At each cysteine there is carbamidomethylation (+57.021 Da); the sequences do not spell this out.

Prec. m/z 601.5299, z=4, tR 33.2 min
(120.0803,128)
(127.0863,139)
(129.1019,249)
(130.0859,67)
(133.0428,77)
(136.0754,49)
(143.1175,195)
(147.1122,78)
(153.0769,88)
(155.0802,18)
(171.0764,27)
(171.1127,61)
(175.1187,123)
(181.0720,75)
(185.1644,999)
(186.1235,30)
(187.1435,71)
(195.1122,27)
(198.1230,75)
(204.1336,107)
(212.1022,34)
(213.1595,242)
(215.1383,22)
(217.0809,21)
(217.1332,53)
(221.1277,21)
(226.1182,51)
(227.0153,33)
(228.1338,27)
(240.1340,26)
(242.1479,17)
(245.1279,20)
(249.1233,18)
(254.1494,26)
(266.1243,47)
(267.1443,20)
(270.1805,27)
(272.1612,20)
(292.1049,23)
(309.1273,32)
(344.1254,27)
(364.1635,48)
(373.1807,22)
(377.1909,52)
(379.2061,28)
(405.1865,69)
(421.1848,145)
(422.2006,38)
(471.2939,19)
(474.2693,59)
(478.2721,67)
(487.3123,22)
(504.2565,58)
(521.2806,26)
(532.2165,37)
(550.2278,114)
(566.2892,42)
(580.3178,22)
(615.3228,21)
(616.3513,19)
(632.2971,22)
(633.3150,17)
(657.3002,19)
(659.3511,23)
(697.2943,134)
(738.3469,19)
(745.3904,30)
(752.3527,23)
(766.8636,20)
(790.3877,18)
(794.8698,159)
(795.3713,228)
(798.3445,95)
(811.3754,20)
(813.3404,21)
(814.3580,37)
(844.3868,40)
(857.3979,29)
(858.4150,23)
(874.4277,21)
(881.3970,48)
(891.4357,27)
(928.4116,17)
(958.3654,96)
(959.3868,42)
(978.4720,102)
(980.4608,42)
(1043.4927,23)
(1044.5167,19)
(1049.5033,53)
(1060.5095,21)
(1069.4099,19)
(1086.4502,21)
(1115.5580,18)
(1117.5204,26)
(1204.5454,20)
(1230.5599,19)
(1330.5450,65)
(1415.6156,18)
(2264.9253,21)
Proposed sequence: [Carbamyl]-HQLVHTGEKPFQCTFEGCGK (0.85); or something unlisted (0.15)
Mods: carbamylation on the N-terminus
Formula: C103H155N31O32S2
Calculated mass: 2402.0896 Da
Error: +0.4 ppm
Bonds covered: 12 of 19
Residues the ladder does not order: L3-V4, H5-K9, P10-Q12
Assignments: y1-H2O = 129.1019, b13-NH3²⁺ 13C = 795.3713, b13-NH3²⁺ = 794.8698, y4 = 421.1848, y6 = 697.2943, imm. F = 120.0803, y5 = 550.2278, y2 = 204.1336, y8 = 958.3654, y7 = 798.3445, a1 = 153.0769, y1 = 147.1122, imm. C(cam) = 133.0428, b1 = 181.0720, b3-NH3 = 405.1865, internal QLVH = 478.2721, y1-NH3 = 130.0859, y11 = 1330.5450, b4-NH3 = 504.2565, y3 = 364.1635, y5-H2O = 532.2165, b2 = 309.1273, y2-H2O = 186.1235, b4 = 521.2806, b2-NH3 = 292.1049, y9-NH3 = 1069.4099, b8-NH3 = 928.4116

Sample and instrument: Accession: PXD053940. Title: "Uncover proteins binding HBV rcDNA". This sample is of Homo sapiens origin. The proteins had been digested by trypsin. The spectra come from Orbitrap Exploris 480, and fragmentation was by HCD.